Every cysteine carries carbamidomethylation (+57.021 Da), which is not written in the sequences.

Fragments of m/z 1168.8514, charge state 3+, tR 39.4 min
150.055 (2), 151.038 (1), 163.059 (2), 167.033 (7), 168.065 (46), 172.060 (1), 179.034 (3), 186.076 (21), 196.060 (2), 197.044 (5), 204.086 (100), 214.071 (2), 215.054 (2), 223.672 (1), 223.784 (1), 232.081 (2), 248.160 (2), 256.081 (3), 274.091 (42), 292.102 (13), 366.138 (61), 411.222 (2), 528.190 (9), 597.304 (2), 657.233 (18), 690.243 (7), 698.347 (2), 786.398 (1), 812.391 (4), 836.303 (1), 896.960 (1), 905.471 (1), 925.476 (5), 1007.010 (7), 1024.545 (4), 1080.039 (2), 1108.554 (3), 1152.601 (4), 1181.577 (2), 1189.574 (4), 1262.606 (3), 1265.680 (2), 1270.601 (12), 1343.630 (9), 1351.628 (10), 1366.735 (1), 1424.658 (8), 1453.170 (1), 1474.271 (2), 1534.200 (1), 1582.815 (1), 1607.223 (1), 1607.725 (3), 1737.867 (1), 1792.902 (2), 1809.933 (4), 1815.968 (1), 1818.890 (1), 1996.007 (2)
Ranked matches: {"LN[Glycan:HexNAc3Hex4Fuc1NeuAc1]DTTLQVLNTWYTK": 0.90}
Elemental formula: C147H234N24O73
Calculated mass: 3503.5336 Da
Mass error: -0.4 ppm
Explained intensity: 83%
Backbone bonds with an ion: 11 of 14
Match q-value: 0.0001
What each peak is:
HexNAc-2H2O oxonium 168.065
HexNAc-H2O oxonium 186.076
HexNAc oxonium 204.086
y2 248.160
NeuAc-H2O oxonium 274.091
NeuAc oxonium 292.102
HexHexNAc oxonium 366.138
y3 411.222
Hex2HexNAc oxonium 528.190
y4 597.304
HexHexNAcNeuAc oxonium 657.233
y5 698.347
b7 786.398
y6 812.391
Y0++ 905.471
y7 925.476
Y1++ 1007.010
y8 1024.545
Y1+Fuc++ 1080.039
Y2++ 1108.554
y9 1152.601
Y2+Fuc++ 1181.577
Y3++ 1189.574
y10 1265.680
Y4++ 1270.601
Y5++ 1351.628
y11 1366.735
y13 1582.815
Y0 1809.933

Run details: Enzymatic digestion was performed using trypsin. Peptide fragmentation: HCD.